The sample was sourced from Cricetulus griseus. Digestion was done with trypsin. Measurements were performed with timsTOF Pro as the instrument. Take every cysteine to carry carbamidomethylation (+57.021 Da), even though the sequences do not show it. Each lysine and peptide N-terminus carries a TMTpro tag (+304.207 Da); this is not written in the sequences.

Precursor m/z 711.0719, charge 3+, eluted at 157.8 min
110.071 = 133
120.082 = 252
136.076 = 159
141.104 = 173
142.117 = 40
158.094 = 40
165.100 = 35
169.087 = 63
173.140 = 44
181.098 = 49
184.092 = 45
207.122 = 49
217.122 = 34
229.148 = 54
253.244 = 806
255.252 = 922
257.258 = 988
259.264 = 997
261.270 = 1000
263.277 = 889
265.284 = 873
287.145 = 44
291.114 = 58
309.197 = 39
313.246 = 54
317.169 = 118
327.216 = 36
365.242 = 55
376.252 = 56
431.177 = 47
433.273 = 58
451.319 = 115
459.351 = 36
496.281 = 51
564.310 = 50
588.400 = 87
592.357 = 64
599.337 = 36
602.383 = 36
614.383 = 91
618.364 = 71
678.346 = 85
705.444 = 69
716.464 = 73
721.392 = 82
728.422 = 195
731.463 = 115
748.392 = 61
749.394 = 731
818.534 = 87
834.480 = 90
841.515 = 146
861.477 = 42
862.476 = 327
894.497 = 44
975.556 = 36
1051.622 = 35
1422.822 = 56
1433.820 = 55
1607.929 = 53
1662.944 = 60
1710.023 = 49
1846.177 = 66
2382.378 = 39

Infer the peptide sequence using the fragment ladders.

The precursor at m/z 711.0719, charge 3+, has a neutral mass of 2130.194 Da.

y fragments, read from the C-terminus, starting with one water and one proton (19.018):
y1 451.319: +432.301 = K(+304.21)
y2 614.383: +163.064 = Y
y3 728.422: +114.039 = N
y4 841.515: +113.093 = L/I
Subtract the last y ion from the whole peptide (MH+): 1289.69 = an open gap

Here is the b series, read from the N-terminus and starting from a proton (1.007):
b1 433.273: +432.266 = Q with the terminal +304.21
b2 564.310: +131.037 = M
b3 678.346: +114.036 = N
b4 749.394: +71.048 = A
b5 862.476: +113.082 = L/I
b6 975.556: +113.080 = L/I

The complement of y 841.515 lies 315.14 from b 975.556: possibly E + W

Result: QMNALL{315.14}LNYK, incomplete where a mass is shown. Mass does not tell L from I, so L stands for either.

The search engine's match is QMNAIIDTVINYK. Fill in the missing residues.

315.14: DTV, 315.143 by calculation
Calculated mass 2130.200 Da; observed 2130.194 Da.

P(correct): 0.99
Fragment assignments:
mz,ion
451.319,y1
614.383,y2
728.422,y3
841.515,y4
433.273,b1
564.310,b2
678.346,b3
749.394,b4
862.476,b5
975.556,b6
721.392,a4
834.480,a5
136.076,Y immonium